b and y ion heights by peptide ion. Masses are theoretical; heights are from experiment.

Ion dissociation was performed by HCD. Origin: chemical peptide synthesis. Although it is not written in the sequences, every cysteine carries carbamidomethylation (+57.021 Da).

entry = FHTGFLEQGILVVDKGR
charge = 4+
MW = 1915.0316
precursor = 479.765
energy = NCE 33
#|m/z|norm. int.|assignment
1|159.092|31|y4 3+
2|175.119|225|y1
3|232.140|92|y2
4|285.135|381|b2
5|287.669|181|y5 2+
6|337.203|215|y6 2+
7|360.235|605|y3
8|386.182|103|b3
9|393.745|412|y7 2+
10|443.204|196|b4
11|450.287|50|y8 2+
12|475.262|496|y4
13|478.798|295|y9 2+
14|542.827|93|y10 2+
15|574.331|999|y5
16|590.272|648|b5
17|673.399|749|y6
18|703.356|396|b6
19|786.483|687|y7
20|832.399|107|b7
21|899.567|62|y8
22|956.589|96|y9
$$$$

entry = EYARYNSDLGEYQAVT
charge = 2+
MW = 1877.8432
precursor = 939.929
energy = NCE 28
#|m/z|norm. int.|assignment
1|120.066|38|y1
2|219.134|143|y2
3|290.171|34|y3
4|293.113|48|b2
5|418.230|67|y4
6|500.212|20|b8 2+
7|520.251|79|b4
8|556.754|54|b9 2+
9|581.293|24|y5
10|585.265|110|b10 2+
11|649.786|434|b11 2+
12|683.315|64|b5
13|731.318|230|b12 2+
14|767.357|12|y7
15|795.347|212|b13 2+
16|797.358|141|b6
17|830.866|854|b14 2+
18|880.400|44|b15 2+
19|884.390|81|b7
20|999.417|428|b8
21|1112.501|468|b9
22|1169.522|285|b10
23|1298.565|999|b11
24|1461.628|365|b12
25|1515.707|14|y13
26|1586.745|13|y14
27|1589.687|150|b13
28|1660.724|140|b14
$$$$

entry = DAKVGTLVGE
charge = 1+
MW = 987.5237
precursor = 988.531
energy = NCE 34
#|m/z|norm. int.|assignment
1|148.060|32|y1
2|187.071|63|b2
3|205.082|50|y2
4|304.150|115|y3
5|315.166|472|b3
6|414.235|999|b4
7|417.234|24|y4
8|471.256|326|b5
9|572.304|253|b6
10|575.304|35|y6
11|674.372|69|y7
12|685.388|532|b7
13|784.456|302|b8
14|802.467|136|y8
15|841.478|55|b9
16|873.504|62|y9
$$$$

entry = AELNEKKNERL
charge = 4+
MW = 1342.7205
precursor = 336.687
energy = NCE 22
#|m/z|norm. int.|assignment
1|201.087|139|b2
2|288.203|21|y2
3|330.195|46|y5 2+
4|344.193|69|y8 3+
5|381.888|999|y9 3+
6|394.243|128|y6 2+
7|417.246|44|y3
8|424.902|263|y10 3+
9|458.764|149|y7 2+
10|515.786|756|y8 2+
11|531.289|68|y4
12|572.328|93|y9 2+
13|659.383|38|y5
$$$$

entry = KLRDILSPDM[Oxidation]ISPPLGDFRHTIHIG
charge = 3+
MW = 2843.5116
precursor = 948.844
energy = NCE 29
#|m/z|norm. int.|assignment
1|326.182|333|y3
2|439.266|75|y4
3|490.775|156|y8 2+
4|519.801|169|b9 2+
5|593.318|421|b10 2+
6|649.860|169|b11 2+
7|681.867|71|y12 2+
8|693.376|399|b12 2+
9|730.394|999|y13 2+
10|739.482|82|b6
11|773.910|155|y14 2+
12|826.515|102|b7
13|980.542|114|y8
14|1038.594|132|b9
15|1053.526|83|y19 2+
16|1152.591|126|y10
17|1260.176|114|b22 2+
18|1298.714|116|b11
19|1362.728|102|y12
20|1459.781|149|y13
$$$$